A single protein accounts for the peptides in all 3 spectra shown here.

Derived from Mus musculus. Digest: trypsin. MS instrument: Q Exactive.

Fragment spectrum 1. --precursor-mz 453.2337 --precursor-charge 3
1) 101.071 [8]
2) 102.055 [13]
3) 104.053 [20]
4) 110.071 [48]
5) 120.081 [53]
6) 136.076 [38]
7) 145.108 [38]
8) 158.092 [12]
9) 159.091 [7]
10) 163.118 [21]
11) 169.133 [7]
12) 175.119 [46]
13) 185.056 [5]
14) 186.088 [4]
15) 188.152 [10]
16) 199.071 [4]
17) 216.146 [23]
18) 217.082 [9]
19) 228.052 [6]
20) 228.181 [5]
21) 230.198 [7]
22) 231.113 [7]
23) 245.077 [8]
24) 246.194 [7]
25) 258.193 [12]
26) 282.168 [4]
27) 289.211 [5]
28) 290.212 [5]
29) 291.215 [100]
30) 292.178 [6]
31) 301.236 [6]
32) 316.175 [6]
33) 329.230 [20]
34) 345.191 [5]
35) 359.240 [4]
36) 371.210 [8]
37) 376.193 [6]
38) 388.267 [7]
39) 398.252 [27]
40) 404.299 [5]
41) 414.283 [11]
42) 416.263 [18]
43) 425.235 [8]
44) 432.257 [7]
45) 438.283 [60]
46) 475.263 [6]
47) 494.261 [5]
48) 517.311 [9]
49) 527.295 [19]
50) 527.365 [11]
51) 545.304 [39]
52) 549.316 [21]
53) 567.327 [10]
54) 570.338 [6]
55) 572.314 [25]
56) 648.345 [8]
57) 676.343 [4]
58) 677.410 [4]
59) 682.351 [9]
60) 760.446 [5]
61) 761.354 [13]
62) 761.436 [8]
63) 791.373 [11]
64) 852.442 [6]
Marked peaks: 291.215 -> y1; 438.283 -> y2; 120.081 -> imm. F; 545.304 -> b4; 145.108 -> intact tag; 398.252 -> b3-H2O; 216.146 -> b1; 549.316 -> y3-H2O; 104.053 -> imm. M; 329.230 -> b2; 527.295 -> b4-H2O; 416.263 -> b3; 102.055 -> imm. E; 791.373 -> b6; 188.152 -> a1; 567.327 -> y3; 217.082 -> int(SE); 517.311 -> a4; 682.351 -> y4; 245.077 -> int(DE); 388.267 -> a3; 301.236 -> a2; 199.071 -> int(SE-H2O); 676.343 -> b5
Possible sequences:
* (+144.10)-ALSEMDEFK(+144.10) (confidence 99%)

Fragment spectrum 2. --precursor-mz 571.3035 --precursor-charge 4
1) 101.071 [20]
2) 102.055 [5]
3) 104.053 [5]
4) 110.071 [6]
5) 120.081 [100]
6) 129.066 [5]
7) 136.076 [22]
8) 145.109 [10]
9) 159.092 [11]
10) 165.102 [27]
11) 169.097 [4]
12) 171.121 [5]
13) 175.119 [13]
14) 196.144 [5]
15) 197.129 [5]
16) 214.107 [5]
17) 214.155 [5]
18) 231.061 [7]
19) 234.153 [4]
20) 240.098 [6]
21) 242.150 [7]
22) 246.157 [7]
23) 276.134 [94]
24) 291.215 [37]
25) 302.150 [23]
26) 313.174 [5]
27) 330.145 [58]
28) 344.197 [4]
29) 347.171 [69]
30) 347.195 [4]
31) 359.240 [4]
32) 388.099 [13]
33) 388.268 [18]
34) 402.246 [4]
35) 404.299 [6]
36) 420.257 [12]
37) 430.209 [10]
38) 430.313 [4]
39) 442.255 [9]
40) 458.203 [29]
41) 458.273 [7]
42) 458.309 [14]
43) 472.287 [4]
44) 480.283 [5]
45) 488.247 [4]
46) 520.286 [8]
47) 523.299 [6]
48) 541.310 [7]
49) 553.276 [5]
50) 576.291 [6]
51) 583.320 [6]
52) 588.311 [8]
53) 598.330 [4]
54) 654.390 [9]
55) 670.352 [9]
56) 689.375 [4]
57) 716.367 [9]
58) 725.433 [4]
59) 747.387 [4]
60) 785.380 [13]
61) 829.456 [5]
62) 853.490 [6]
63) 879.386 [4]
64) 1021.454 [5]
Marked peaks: 120.081 -> imm. F; 347.171 -> int(AQF); 291.215 -> y1; 136.076 -> imm. Y; 101.071 -> imm. Q; 785.380 -> y5; 420.257 -> y2; 145.109 -> intact tag; 654.390 -> b5; 670.352 -> y4; 541.310 -> b4; 246.157 -> b1; 583.320 -> y3; 523.299 -> b4-H2O; 853.490 -> b7; 102.055 -> imm. E; 480.283 -> int(PPTLA); 402.246 -> y2-H2O; 725.433 -> b6
Possible sequences:
* (+144.10)-TPPTLAQFQQQIDSYEK(+144.10) (confidence 99%)

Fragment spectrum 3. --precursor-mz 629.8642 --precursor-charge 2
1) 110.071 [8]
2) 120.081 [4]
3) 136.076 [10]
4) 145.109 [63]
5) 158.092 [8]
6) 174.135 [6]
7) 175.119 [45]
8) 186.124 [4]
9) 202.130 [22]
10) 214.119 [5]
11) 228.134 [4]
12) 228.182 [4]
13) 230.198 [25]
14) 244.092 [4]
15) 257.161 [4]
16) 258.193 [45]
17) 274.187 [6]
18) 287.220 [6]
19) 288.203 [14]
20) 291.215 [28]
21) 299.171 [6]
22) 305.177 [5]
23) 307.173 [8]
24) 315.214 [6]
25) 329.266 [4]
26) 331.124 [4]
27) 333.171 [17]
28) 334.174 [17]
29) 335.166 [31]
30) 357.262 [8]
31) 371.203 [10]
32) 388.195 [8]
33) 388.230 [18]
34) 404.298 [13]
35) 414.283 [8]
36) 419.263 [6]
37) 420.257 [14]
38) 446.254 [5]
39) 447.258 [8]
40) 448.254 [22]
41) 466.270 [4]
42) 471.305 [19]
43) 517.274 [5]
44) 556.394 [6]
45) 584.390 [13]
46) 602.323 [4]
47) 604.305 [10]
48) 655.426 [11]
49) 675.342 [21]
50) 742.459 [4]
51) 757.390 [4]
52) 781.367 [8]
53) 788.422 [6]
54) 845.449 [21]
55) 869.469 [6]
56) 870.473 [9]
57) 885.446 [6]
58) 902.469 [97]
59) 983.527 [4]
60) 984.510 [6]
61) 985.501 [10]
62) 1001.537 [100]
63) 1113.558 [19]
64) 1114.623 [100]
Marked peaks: 1001.537 -> y10; 902.469 -> y9; 145.109 -> intact tag; 258.193 -> b1; 175.119 -> y1; 230.198 -> a1; 675.342 -> y6; 845.449 -> y8; 471.305 -> b4; 388.230 -> y3; 584.390 -> b5; 655.426 -> b6; 604.305 -> y5; 371.203 -> y3-NH3; 158.092 -> y1-NH3; 357.262 -> b2; 414.283 -> b3; 788.422 -> y7; 556.394 -> a5; 984.510 -> y10-NH3; 885.446 -> y9-NH3; 299.171 -> int(GGLA); 274.187 -> y2; 517.274 -> y4; 214.119 -> int(NV); 244.092 -> int(EN); 228.134 -> int(GGL); 186.124 -> int(NV-CO); 742.459 -> b7; 257.161 -> y2-NH3; 331.124 -> int(SEN); 983.527 -> y10-H2O; 329.266 -> a2
Possible sequences:
* (+144.10)-LVGGLASENVR (confidence 99%)

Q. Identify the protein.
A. Dynein axonemal heavy chain 17 (Dnah17, Q69Z23).